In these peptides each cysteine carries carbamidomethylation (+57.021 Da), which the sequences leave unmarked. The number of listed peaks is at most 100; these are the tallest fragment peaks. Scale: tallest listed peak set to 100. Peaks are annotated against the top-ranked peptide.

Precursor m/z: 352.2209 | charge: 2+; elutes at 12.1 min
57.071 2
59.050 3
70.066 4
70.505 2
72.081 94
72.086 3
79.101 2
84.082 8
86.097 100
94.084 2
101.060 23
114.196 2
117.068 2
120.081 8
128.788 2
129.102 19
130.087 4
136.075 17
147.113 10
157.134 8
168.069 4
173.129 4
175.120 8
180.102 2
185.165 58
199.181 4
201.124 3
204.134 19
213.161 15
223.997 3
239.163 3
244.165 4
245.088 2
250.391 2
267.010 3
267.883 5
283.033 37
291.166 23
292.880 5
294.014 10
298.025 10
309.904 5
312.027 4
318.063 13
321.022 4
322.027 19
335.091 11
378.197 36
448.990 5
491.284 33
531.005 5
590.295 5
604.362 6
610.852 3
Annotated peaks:
m/z 147.113: y1+
m/z 204.134: y2+
m/z 291.166: y3+
m/z 378.197: y4+
m/z 491.284: y5+
m/z 604.362: y6+
m/z 213.161: b2+
m/z 129.102: y1-H2O+
m/z 130.087: y1-NH3+
m/z 185.165: a2+
m/z 173.129: int IS-CO
m/z 201.124: int IS
m/z 72.081: imm V
m/z 84.082: imm K-NH3
m/z 86.097: imm L/I
Candidate: VLISSGK
Match confidence: 98%
Close rivals: none
Modifications: none
Theoretical neutral mass: 702.4276 Da
Precursor error: -0.5 ppm
Matched intensity: 63%

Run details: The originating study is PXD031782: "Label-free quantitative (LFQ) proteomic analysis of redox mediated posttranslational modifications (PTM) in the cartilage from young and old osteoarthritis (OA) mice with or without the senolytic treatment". Organism(s): Mus musculus. Protein cleavage by trypsin. Source instrument: Q Exactive HF.